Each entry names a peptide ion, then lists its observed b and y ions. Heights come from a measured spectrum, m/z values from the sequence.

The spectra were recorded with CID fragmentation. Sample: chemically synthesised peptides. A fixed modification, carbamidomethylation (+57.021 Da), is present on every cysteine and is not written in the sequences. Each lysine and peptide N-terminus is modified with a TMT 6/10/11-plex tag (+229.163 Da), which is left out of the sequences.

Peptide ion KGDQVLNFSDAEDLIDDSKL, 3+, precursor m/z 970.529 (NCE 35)
380.2419: 33 "b_3²⁺"; 444.2712: 10 "b_4²⁺"; 489.3598: 6 "y_2"; 493.8054: 15 "b_5²⁺";
550.3474: 22 "b_6²⁺"; 576.3918: 36 "y_3"; 587.4281: 4 "b_1"; 607.3689: 35 "b_7²⁺";
674.3639: 1 "y_10²⁺"; 680.9031: 32 "b_8²⁺"; 691.4188: 30 "y_4"; 724.4191: 17 "b_9²⁺";
759.4765: 22 "b_3"; 775.3934: 1 "y_12²⁺"; 781.9326: 95 "b_10²⁺"; 806.4457: 78 "y_5";
817.4511: 31 "b_11²⁺"; 848.9276: 1 "y_13²⁺"; 881.9724: 63 "b_12²⁺"; 887.5351: 7 "b_4";
905.9490: 1 "y_14²⁺"; 919.5298: 57 "y_6"; 939.4859: 100 "b_13²⁺"; 986.6035: 14 "b_5";
996.0280: 62 "b_14²⁺"; 1032.6139: 37 "y_7"; 1052.5699: 37 "b_15²⁺"; 1099.6876: 13 "b_6";
1110.0835: 25 "b_16²⁺"; 1147.6407: 33 "y_8"; 1167.5969: 26 "b_17²⁺"; 1211.1129: 5 "b_18²⁺";
1213.7305: 9 "b_7"; 1276.6833: 18 "y_9"; 1347.7205: 30 "y_10"; 1360.7990: 5 "b_8";
1447.8309: 2 "b_9"; 1462.7474: 10 "y_11"; 1549.7794: 12 "y_12"; 1562.8579: 3 "b_10";
1633.8950: 1 "b_11"; 1696.8479: 4 "y_13"; 1810.8907: 4 "y_14"; 1923.9749: 2 "y_15"

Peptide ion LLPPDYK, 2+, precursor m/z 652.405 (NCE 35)
343.2543: 35 "b_1"; 376.2757: 4 "y_1"; 424.7394: 7 "y_5²⁺"; 456.3383: 59 "b_2";
539.3391: 45 "y_2"; 553.3911: 2 "b_3"; 654.3660: 3 "y_3"; 751.4188: 9 "y_4";
765.4708: 29 "b_5"; 848.4716: 100 "y_5"; 928.5341: 1 "b_6"; 961.5556: 16 "y_6"

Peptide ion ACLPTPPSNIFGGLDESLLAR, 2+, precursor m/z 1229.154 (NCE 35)
461.2380: 59 "b_2"; 472.3242: 1 "y_4"; 559.3562: 14 "y_5"; 574.3220: 50 "b_3";
671.3748: 12 "b_4"; 688.3988: 50 "y_6"; 772.4225: 79 "b_5"; 794.9201: 2 "y_15²⁺";
803.4258: 8 "y_7"; 843.4465: 44 "y_16²⁺"; 869.4752: 1 "b_6"; 916.5098: 3 "y_8";
942.4967: 5 "y_18²⁺"; 973.5313: 9 "y_9"; 999.0388: 7 "y_19²⁺"; 1030.5527: 28 "y_10";
1053.5601: 3 "b_8"; 1079.0541: 3 "y_20²⁺"; 1167.6029: 10 "b_9"; 1177.6212: 27 "y_11";
1280.6870: 15 "b_10"; 1290.7052: 9 "y_12"; 1404.7482: 5 "y_13"; 1427.7555: 13 "b_11";
1484.7769: 6 "b_12"; 1491.7802: 12 "y_14"; 1541.7983: 4 "b_13"; 1588.8330: 18 "y_15";
1654.8824: 3 "b_14"; 1685.8857: 100 "y_16"; 1769.9094: 19 "b_15"; 1786.9333: 7 "y_17";
1883.9862: 84 "y_18"; 1898.9520: 3 "b_16"; 1985.9840: 1 "b_17"; 1997.0702: 5 "y_19"

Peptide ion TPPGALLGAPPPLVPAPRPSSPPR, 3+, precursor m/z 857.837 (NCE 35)
331.2179: 11 "b_1"; 369.2245: 2 "y_3"; 531.2961: 5 "y_10²⁺"; 580.8304: 2 "y_11²⁺";
640.3413: 3 "y_6"; 653.3820: 5 "b_5"; 734.4252: 5 "y_14²⁺"; 766.4661: 8 "b_6";
782.9515: 33 "y_15²⁺"; 818.4701: 5 "y_16²⁺"; 846.9808: 12 "y_17²⁺"; 879.5501: 3 "b_7";
903.5229: 14 "y_18²⁺"; 936.5716: 6 "b_8"; 960.0649: 8 "y_19²⁺"; 966.5853: 2 "b_18²⁺";
995.5834: 3 "y_20²⁺"; 1007.6087: 19 "b_9"; 1024.0942: 6 "y_21²⁺"; 1061.5851: 5 "y_10";
1072.6206: 12 "y_22²⁺"; 1102.1437: 3 "b_21²⁺"; 1121.1470: 100 "y_23²⁺"

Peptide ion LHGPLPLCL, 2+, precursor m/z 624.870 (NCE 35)
292.1326: 20 "y_2"; 317.6974: 2 "b_4²⁺"; 343.2543: 7 "b_1"; 374.2394: 19 "b_5²⁺";
405.2166: 2 "y_3"; 422.7657: 10 "b_6²⁺"; 453.7469: 2 "y_8²⁺"; 479.3078: 36 "b_7²⁺";
480.3132: 26 "b_2"; 502.2694: 69 "y_4"; 537.3347: 8 "b_3"; 559.3231: 63 "b_8²⁺";
615.3535: 21 "y_5"; 712.4062: 3 "y_6"; 747.4715: 100 "b_5"; 769.4277: 13 "y_7";
844.5242: 2 "b_6"; 906.4866: 4 "y_8"; 957.6083: 22 "b_7"

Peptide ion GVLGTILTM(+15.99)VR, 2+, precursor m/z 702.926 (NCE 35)
274.1874: 10 "y_2"; 287.1917: 44 "b_1"; 386.2601: 99 "b_2"; 421.2228: 4 "y_3";
499.3441: 83 "b_3"; 522.2704: 13 "y_4"; 556.3656: 29 "b_4"; 635.3545: 27 "y_5";
657.4133: 61 "b_5"; 748.4386: 17 "y_6"; 770.4974: 100 "b_6"; 849.4863: 16 "y_7";
883.5814: 100 "b_7"; 906.5077: 76 "y_8"; 984.6291: 51 "b_8"; 1019.5918: 66 "y_9";
1118.6602: 14 "y_10"; 1131.6646: 16 "b_9"; 1230.7329: 26 "b_10"

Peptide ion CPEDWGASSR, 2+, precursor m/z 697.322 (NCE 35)
332.1641: 1 "y_6²⁺"; 389.6776: 1 "y_7²⁺"; 390.2009: 22 "b_1"; 477.2416: 2 "y_5";
487.2536: 1 "b_2"; 616.2962: 8 "b_3"; 663.3209: 100 "y_6"; 731.3232: 87 "b_4";
778.3478: 7 "y_7"; 917.4025: 4 "b_5"; 974.4240: 4 "b_6"; 1004.4432: 32 "y_9";
1045.4611: 5 "b_7"; 1132.4930: 2 "b_8"; 1219.5251: 2 "b_9"

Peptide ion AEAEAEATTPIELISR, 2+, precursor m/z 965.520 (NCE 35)
301.2073: 12 "b_1"; 375.2350: 2 "y_3"; 430.2499: 55 "b_2"; 488.3191: 32 "y_4";
501.2870: 33 "b_3"; 617.3617: 7 "y_5"; 630.3297: 92 "b_4"; 701.3668: 56 "b_5";
730.4457: 2 "y_6"; 827.4985: 78 "y_7"; 830.4093: 100 "b_6"; 901.4465: 68 "b_7";
928.5462: 36 "y_8"; 1002.4941: 33 "b_8"; 1029.5939: 50 "y_9"; 1100.6310: 91 "y_10";
1103.5417: 31 "b_9"; 1229.6736: 45 "y_11"; 1300.7107: 76 "y_12"; 1313.6786: 8 "b_11";
1429.7533: 27 "y_13"; 1442.7212: 17 "b_12"; 1500.7904: 44 "y_14"; 1555.8053: 4 "b_13";
1629.8330: 20 "y_15"; 1668.8894: 4 "b_14"; 1755.9214: 9 "b_15"

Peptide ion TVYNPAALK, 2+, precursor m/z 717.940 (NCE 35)
331.2179: 23 "b_1"; 376.2757: 36 "y_1"; 430.2863: 36 "b_2"; 489.3598: 29 "y_2";
560.3969: 28 "y_3"; 593.3496: 43 "b_3"; 631.4340: 11 "y_4"; 707.3926: 73 "b_4";
728.4868: 100 "y_5"; 804.4453: 6 "b_5"; 842.5297: 45 "y_6"; 875.4824: 19 "b_6";
946.5195: 31 "b_7"; 1005.5930: 60 "y_7"; 1059.6036: 26 "b_8"; 1104.6615: 24 "y_8"

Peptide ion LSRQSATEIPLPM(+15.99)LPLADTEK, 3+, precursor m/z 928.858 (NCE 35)
343.2543: 1 "b_1"; 376.2757: 8 "y_1"; 487.2850: 3 "b_7²⁺"; 501.7871: 14 "y_7²⁺";
505.3183: 5 "y_2"; 551.8063: 46 "b_8²⁺"; 558.3291: 5 "y_8²⁺"; 606.3660: 30 "y_3";
608.3484: 34 "b_9²⁺"; 656.8748: 27 "b_10²⁺"; 680.3732: 55 "y_10²⁺"; 713.4168: 47 "b_11²⁺";
714.4460: 45 "b_4"; 721.3929: 20 "y_4"; 761.9432: 7 "b_12²⁺"; 785.4416: 45 "y_12²⁺";
792.4301: 18 "y_5"; 835.4609: 35 "b_13²⁺"; 841.9836: 7 "y_13²⁺"; 872.5151: 4 "b_6";
892.0029: 74 "b_14²⁺"; 905.5141: 7 "y_6"; 906.5049: 4 "y_14²⁺"; 973.5628: 3 "b_7";
997.0713: 5 "b_16²⁺"; 1002.5669: 100 "y_7"; 1032.5898: 12 "b_17²⁺"; 1090.1034: 28 "b_18²⁺";
1100.0927: 1 "y_18²⁺"; 1102.6053: 15 "b_8"; 1115.6510: 14 "y_8"; 1140.6272: 4 "b_19²⁺";
1205.1484: 9 "b_20²⁺"; 1215.6895: 66 "b_9"; 1221.6592: 3 "y_20²⁺"; 1262.6864: 3 "y_9";
1359.7391: 35 "y_10"; 1425.8263: 55 "b_11"; 1472.8232: 3 "y_11"; 1569.8760: 14 "y_12";
1682.9600: 3 "y_13"; 1782.9985: 5 "b_14"

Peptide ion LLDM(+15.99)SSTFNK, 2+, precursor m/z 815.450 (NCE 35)
343.2543: 15 "b_1"; 376.2757: 8 "y_1"; 456.3383: 13 "b_2"; 490.3187: 10 "y_2";
571.3653: 100 "b_3"; 637.3871: 8 "y_3"; 718.4007: 5 "b_4"; 738.4348: 10 "y_4";
805.4327: 9 "b_5"; 825.4668: 7 "y_5"; 892.4647: 4 "b_6"; 912.4988: 12 "y_6";
993.5124: 3 "b_7"; 1059.5342: 48 "y_7"; 1140.5808: 4 "b_8"; 1174.5612: 11 "y_8";
1254.6238: 7 "b_9"; 1287.6453: 11 "y_9"

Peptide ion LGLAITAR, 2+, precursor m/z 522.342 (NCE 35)
175.1190: 27 "y_1"; 230.6475: 55 "y_4²⁺"; 246.1561: 4 "y_2"; 343.2543: 33 "b_1";
347.2037: 5 "y_3"; 400.2757: 24 "b_2"; 460.2878: 9 "y_4"; 531.3250: 20 "y_5";
584.3969: 93 "b_4"; 644.4090: 13 "y_6"; 697.4810: 77 "b_5"; 701.4304: 100 "y_7";
798.5287: 50 "b_6"; 869.5658: 30 "b_7"

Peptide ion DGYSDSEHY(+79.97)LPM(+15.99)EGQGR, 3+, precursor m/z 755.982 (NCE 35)
273.6352: 2 "y_5²⁺"; 345.1971: 6 "b_1"; 360.1990: 1 "y_3"; 395.6793: 3 "y_7²⁺";
402.2186: 2 "b_2"; 417.2205: 12 "y_4"; 546.2631: 13 "y_5"; 560.7408: 28 "b_8²⁺";
565.2819: 3 "b_3"; 573.7361: 3 "y_9²⁺"; 642.2656: 24 "y_10²⁺"; 652.3140: 7 "b_4";
682.2557: 70 "b_9²⁺"; 693.2985: 9 "y_6"; 706.7869: 26 "y_11²⁺"; 738.7977: 100 "b_10²⁺";
767.3409: 32 "b_5"; 787.3241: 4 "b_11²⁺"; 790.3512: 53 "y_7"; 807.8163: 3 "y_13²⁺";
851.3323: 3 "y_14²⁺"; 854.3729: 7 "b_6"; 860.8418: 6 "b_12²⁺"; 903.4353: 24 "y_8";
925.3631: 12 "b_13²⁺"; 932.8640: 3 "y_15²⁺"; 953.8738: 3 "b_14²⁺"; 961.3748: 9 "y_16²⁺";
983.4155: 25 "b_7"; 1017.9031: 3 "b_15²⁺"; 1046.4138: 5 "b_16²⁺"; 1120.4745: 2 "b_8";
1146.4650: 12 "y_9"; 1283.5238: 1 "y_10"; 1363.5042: 1 "b_9"; 1476.5881: 2 "b_10"